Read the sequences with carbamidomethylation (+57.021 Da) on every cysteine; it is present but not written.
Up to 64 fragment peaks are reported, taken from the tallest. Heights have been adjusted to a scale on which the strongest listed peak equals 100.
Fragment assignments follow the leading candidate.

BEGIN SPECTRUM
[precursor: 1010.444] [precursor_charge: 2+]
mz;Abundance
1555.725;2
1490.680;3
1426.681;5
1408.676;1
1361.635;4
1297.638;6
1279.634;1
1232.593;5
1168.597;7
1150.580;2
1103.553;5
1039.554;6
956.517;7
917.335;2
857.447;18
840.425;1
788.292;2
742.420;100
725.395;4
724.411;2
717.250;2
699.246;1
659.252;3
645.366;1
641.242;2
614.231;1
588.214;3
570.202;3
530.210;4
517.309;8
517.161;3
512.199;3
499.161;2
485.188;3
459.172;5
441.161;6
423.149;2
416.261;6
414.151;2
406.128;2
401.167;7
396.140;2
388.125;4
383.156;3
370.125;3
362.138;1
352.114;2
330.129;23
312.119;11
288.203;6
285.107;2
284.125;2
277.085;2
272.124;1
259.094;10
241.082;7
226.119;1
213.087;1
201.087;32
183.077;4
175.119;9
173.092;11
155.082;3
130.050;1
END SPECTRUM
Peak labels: 742.42 -> y6, 201.09 -> b2, 330.13 -> b3, 857.45 -> y7, 312.12 -> b3-H2O, 173.09 -> a2, 259.09 -> internal-EE, 175.12 -> y1, 517.31 -> y4, 956.52 -> y8, 241.08 -> internal-EE-H2O, 1168.60 -> y10-CH4SO, 401.17 -> b4, 288.20 -> y2, 1039.55 -> y9-CH4SO, 1297.64 -> y11-CH4SO, 416.26 -> y3, 1103.55 -> y9, 1232.59 -> y10, 1426.68 -> y12-CH4SO, 459.17 -> internal-EEAE, 183.08 -> b2-H2O, 725.40 -> y6-NH3, 530.21 -> b5, 1361.64 -> y11, 659.25 -> b6, 1490.68 -> y12, 512.20 -> b5-H2O, 383.16 -> b4-H2O, 277.09 -> internal-EM[Oxidation], 1555.73 -> y13-CH4SO, 788.29 -> b7, 917.34 -> b8, 406.13 -> internal-EEM[Oxidation], 641.24 -> b6-H2O, 724.41 -> y6-H2O, 645.37 -> y5, 362.14 -> internal-M[Oxidation]VD, 840.43 -> y7-NH3, 213.09 -> internal-DP, 226.12 -> internal-PQ
Candidate peptides:
* AEEAEEEEM[Oxidation]VDPQTQLR: 99%
Modified residues: oxidation on M9
Formula: C81H130N22O36S
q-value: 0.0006
Protein match: Cytochrome b-c1 complex subunit 6 (LOC118274527, A0A2H1V8E7)
Location: 12-28
Species: Spodoptera frugiperda

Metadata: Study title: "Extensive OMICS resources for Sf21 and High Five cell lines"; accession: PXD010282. The study's record names Spodoptera frugiperda and Trichoplusia ni. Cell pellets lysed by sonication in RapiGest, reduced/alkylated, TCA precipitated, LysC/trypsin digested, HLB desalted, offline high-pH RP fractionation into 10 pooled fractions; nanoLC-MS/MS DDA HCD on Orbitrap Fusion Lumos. Sample conditions: strain: Sf21; material: cells; extract: tryptic peptides, high pH reversed-phase prefractionated; method: MaxQuant Andromeda peak list, HCD FTMS. Protein digestion was performed with trypsin. Processing: isotope clusters collapsed and converted to charge 1; other peaks left as measured.